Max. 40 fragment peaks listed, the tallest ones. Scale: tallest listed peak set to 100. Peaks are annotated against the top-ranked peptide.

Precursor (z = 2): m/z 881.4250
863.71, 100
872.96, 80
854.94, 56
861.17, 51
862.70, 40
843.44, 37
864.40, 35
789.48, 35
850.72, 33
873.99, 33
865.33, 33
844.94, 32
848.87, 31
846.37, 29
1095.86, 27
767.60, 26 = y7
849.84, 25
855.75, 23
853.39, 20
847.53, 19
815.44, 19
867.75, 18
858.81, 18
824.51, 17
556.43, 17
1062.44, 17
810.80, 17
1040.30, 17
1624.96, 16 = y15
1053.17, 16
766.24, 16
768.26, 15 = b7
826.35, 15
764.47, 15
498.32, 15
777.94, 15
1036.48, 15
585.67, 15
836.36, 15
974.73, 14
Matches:
* HGNSENEQVVLSAYSK (prob. 90%)
Modifications: none | Theoretical neutral mass: 1760.8329 Da | Precursor error: +1.4 ppm | Intensity explained: 5% | Measured neutral mass: 1760.835 Da | Order not fixed by the main ion series: G2-E7, Q8-V9, V10-K16

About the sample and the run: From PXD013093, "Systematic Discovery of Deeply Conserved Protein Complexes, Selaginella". This sample is of Selaginella moellendorffii origin. Experimental condition: run type: fraction series; material: green tissue; extract: native protein extract, size exclusion chromatography; fraction: SEC fraction 03. The peptides result from digestion with trypsin. The measurements were made on Orbitrap Fusion Lumos. Fragment masses are of low resolution, good to about 0.5 m/z.